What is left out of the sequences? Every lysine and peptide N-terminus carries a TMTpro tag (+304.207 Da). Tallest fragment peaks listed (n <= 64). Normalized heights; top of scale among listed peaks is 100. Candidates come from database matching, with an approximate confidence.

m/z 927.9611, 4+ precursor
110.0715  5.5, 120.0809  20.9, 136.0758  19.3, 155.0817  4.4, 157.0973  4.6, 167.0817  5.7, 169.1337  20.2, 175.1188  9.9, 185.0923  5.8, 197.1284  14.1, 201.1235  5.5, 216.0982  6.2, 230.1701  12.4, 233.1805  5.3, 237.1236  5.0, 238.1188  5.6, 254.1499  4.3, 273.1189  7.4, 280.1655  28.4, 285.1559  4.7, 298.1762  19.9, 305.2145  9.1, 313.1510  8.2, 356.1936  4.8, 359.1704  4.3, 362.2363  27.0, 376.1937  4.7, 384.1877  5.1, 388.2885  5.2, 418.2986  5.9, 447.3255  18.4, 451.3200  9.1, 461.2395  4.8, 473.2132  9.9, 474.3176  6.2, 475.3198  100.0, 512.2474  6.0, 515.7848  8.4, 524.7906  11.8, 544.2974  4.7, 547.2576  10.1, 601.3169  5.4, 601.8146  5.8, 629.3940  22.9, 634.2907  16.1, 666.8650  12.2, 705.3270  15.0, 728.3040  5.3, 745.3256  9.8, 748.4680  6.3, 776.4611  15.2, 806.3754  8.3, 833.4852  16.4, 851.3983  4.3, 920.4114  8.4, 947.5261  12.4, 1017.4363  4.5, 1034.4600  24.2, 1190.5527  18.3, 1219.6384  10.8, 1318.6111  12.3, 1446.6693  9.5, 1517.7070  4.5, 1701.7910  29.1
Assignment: GIPGFGNTGNISGAPVTYPSAGAQGVNNTASGNNSR
Match probability: 99%
Mods: only the fixed ones
Theoretical neutral mass: 3707.8213 Da
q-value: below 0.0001
Residues the ladder does not order: P3-G4, T8-N10, I11-Y18, P19-S20, G22-A23, G25-V26, G32-N33, N34-S35
Peak annotations:
* 175.1188 = y1 +R
* 376.1937 = y3 +NS
* 547.2576 = y5 +GN
* 634.2907 = y6 +S
* 705.3270 = y7 +A
* 806.3754 = y8 +T
* 920.4114 = y9 +N
* 1034.4600 = y10 +N
* 1190.5527 = y12 +GV
* 1318.6111 = y13 +Q
* 1446.6693 = y15 +GA
* 1517.7070 = y16 +A
* 1701.7910 = y18 +PS
* 851.3983 = y18²⁺
* 362.2363 = b1 +G
* 475.3198 = b2 +I
* 629.3940 = b4 +PG
* 776.4611 = b5 +F
* 833.4852 = b6 +G
* 947.5261 = b7 +N
* 1219.6384 = b10 +TGN
* 359.1704 = y3-NH3
* 473.2132 = y4-NH3
* 1017.4363 = y10-NH3
* 447.3255 = a2
* 748.4680 = a5
* 155.0817 = internal PG
* 157.0973 = internal GV
* 167.0817 = internal PS-H2O
* 169.1337 = internal PV-CO
* 185.0923 = internal PS
* 197.1284 = internal PV
* 201.1235 = internal IS
* 216.0982 = internal NT
* 273.1189 = internal GNT
* 280.1655 = internal PVT-H2O
* 285.1559 = internal GNI
* 298.1762 = internal PVT
* 313.1510 = internal SGAP
* 356.1936 = internal AQGV
* 384.1877 = internal PSAGA
* 461.2395 = internal PVTY
* 512.2474 = internal PSAGAQ
* 120.0809 = immonium F
* 136.0758 = immonium Y
* 305.2145 = cleaved tag

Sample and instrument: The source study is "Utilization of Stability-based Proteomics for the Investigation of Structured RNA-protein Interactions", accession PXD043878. Species: Homo sapiens. Experimental condition: strain: LNCaP; material: nuclear lysate. The digestion used trypsin. The fragmentation method was HCD, and the measurements were made on Orbitrap Exploris 480.